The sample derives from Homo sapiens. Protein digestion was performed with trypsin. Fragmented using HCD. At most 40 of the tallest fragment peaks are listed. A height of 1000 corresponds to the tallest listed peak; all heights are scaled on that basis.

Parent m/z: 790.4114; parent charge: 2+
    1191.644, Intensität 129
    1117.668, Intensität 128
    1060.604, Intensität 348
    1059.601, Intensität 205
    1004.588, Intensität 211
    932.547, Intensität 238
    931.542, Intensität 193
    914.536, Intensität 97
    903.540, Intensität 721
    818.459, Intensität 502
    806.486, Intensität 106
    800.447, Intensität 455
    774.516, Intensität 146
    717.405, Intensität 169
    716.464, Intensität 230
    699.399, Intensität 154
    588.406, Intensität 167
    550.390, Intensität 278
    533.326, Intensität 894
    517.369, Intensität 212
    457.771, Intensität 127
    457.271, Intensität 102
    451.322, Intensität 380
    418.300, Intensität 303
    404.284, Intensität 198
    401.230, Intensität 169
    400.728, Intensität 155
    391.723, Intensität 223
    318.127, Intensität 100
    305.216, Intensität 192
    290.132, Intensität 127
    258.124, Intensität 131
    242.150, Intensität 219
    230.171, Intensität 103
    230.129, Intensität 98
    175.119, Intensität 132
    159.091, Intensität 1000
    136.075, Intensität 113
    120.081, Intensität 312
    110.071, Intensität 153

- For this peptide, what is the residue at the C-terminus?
  N = asparagine.

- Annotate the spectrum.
  b(1) = 418.300; b(2) = 533.326; b(4) = 717.405; b(5) = 818.459; b(6) = 931.542; b(7) = 1059.601; b(4)-18 = 699.399; b(5)-18 = 800.447; imm(W) = 159.091; cleaved tag = 305.216

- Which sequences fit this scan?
  [TMTpro]-IDPSTLQMWAN
Probability correct: 99%